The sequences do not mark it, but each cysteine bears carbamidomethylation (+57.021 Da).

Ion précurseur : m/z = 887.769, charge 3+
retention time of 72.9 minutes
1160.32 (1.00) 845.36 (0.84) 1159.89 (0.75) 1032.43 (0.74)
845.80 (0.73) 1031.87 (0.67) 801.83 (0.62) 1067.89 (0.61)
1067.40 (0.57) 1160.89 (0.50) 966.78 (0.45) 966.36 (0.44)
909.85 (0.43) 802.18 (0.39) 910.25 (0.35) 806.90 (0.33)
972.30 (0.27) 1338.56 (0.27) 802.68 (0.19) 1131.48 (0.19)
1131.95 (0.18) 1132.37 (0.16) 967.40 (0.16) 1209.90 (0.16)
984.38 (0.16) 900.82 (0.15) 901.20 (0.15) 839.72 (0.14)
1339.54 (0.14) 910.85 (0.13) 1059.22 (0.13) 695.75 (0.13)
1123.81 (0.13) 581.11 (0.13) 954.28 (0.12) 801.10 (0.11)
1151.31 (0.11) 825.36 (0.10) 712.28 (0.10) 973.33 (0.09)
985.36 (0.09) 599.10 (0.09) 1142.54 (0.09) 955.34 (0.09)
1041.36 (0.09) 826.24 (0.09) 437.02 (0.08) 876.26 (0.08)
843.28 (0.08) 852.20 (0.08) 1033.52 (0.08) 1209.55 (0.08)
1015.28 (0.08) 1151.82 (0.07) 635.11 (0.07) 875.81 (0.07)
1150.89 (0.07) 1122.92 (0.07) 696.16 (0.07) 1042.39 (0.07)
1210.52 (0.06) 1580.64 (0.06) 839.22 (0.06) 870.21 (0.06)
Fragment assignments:
635.11 → y7
984.38 → y10
695.75 → y14++
801.83 → y16++
845.36 → y17++
909.85 → y18++
966.78 → y19++
1032.43 → y20++
1067.89 → y21++
1131.48 → y22++
1160.32 → y23++
1209.90 → y24++
806.90 → y24+++
599.10 → b7
843.28 → b9
972.30 → b10
839.72 → b17++
825.36 → b9-H2O
1041.36 → b11-H2O
712.28 → b8-H2O or y21+++
973.33 → b10 isotope
985.36 → y10 isotope
1042.39 → b11-H2O isotope
Proposed sequence: GSVVGQAMLESPDVHGITFTGSTGTGR
Conf.: 99%
PTMs: none | Monoisotopic mass: 2660.2864 Da | Explained intensity: 46% | Bonds covered: 12 of 26 | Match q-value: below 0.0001 | Measured neutral mass: 2660.285 Da | Order not fixed by the main ion series: G1-V3, P12-D13, V14-I17, T18-T20, G21-R27

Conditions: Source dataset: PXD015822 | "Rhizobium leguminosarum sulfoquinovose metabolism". Sample from Rhizobium cf. leguminosarum. Sample conditions: material: whole cell lysate; treatment: sulfoquinovose. Proteins were subjected to digestion with trypsin. The measurements used LTQ Orbitrap Elite as the mass spectrometer and CID for fragmentation. The fragment scans are low resolution (about ±0.5 m/z).